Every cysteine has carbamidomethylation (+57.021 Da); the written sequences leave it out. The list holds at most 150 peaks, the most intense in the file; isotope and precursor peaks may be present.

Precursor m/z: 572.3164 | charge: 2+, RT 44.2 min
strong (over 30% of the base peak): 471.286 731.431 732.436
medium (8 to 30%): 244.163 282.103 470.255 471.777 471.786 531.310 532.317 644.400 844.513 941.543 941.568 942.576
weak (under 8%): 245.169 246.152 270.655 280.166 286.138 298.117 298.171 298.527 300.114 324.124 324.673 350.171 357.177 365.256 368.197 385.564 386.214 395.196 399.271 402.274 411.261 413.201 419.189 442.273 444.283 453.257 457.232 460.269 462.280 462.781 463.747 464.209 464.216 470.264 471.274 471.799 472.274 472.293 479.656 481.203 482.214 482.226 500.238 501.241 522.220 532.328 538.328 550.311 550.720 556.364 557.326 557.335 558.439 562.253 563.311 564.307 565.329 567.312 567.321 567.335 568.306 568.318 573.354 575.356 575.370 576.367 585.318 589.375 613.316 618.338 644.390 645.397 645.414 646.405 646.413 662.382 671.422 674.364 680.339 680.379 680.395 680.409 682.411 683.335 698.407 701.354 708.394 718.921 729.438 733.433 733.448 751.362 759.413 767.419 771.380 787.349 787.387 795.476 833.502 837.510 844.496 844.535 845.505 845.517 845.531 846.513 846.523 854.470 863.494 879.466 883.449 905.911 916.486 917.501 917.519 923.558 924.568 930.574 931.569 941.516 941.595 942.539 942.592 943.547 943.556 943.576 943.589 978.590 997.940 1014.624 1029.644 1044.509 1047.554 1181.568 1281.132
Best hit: DSPLSLSSIPK
Match confidence: 0.99
Competing matches: none found
Formula: C50H86N12O18
Precursor mass error: -0.0 ppm
Bonds covered: 8 of 10
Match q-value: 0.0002
Source protein: phenylalanine--tRNA ligase (NEF87_002480, A0ABY6HRR1)
Species: Candidatus Lokiarchaeum
Measured neutral mass: 1142.618 Da
Order not fixed by the main ion series: D1-S2, P10-K11
Marked peaks: 731.431 y7+, 471.286 y9++, 732.436 y7+ isotope, 844.513 y8+, 941.568 y9+, 244.163 y2+, 531.310 y5+, 644.400 y6+, 532.317 y5+ isotope, 282.103 b3-H2O+, 942.576 y9+ isotope, 471.786 y9++ isotope, 462.280 y9-H2O++, 500.238 b5+, 482.226 b5-H2O+, 845.517 y8+ isotope, 462.781 y9-H2O++ isotope, 300.114 b3+, 563.311 parent-H2O++, 501.241 b5+ isotope, 846.523 y8+ 2nd isotope, 411.261 internal PLSL, 413.201 b4+, 787.387 b8+, 733.433 y7+ 2nd isotope, 245.169 y2+ isotope, 923.558 y9-H2O+, 924.568 y9-H2O+ isotope, 613.316 b6+, 395.196 b4-H2O+, 846.513 y8+ 2nd isotope, 444.283 y4+

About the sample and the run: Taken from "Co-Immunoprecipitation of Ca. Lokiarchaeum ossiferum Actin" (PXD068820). The analysed material came from Candidatus Lokiarchaeum ossiferum. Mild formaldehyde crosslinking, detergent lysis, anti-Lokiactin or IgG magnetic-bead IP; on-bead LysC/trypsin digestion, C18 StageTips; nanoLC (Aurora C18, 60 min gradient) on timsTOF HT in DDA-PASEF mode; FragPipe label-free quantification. Conditions of this sample: material: formaldehyde-crosslinked cell lysate; treatment: anti-Lokiactin antibody pull-down; extract: immunoprecipitation, on-bead digest. Enzyme used for proteolysis: trypsin. Which instrument? timsTOF HT.